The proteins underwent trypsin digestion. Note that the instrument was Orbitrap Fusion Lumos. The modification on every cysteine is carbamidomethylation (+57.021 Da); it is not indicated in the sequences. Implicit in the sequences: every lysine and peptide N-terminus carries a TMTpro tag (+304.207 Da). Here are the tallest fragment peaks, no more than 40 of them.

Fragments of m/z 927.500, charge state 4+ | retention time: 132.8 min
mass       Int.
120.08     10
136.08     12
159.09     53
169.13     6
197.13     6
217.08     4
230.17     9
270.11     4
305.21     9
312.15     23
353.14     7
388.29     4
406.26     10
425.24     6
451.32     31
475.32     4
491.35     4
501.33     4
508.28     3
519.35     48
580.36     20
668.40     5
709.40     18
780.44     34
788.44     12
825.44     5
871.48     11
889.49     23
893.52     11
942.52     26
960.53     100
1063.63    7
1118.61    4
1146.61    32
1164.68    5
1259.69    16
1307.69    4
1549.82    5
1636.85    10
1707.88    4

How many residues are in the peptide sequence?
28 residues long.

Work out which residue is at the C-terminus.
K = lysine.

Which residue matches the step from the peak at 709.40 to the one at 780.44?
Gap 71.04: alanine (A), residue mass 71.04.

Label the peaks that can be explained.
451.32 (y1); 580.36 (y2); 709.40 (y3); 780.44 (y4); 893.52 (y5); 1063.63 (y7); 1164.68 (y8); 406.26 (b1); 519.35 (b2); 788.44 (b5); 889.49 (b6); 960.53 (b7); 1146.61 (b8); 1259.69 (b9); 501.33 (b2-H2O); 871.48 (b6-H2O); 942.52 (b7-H2O); 491.35 (a2); 1118.61 (a8); 169.13 (internal PV-CO); 197.13 (internal PV); 217.08 (internal DT); 270.11 (internal PGD); 312.15 (internal PVD); 425.24 (internal PVDL); 120.08 (immonium F); 136.08 (immonium Y); 159.09 (immonium W); 305.21 (whole tag)

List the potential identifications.
TIPGDTAWLLYDTYGFPVDLTGLIAEEK (prob. 0.99)

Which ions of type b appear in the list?
b1, b2, b5, b6, b7, b8 and b9.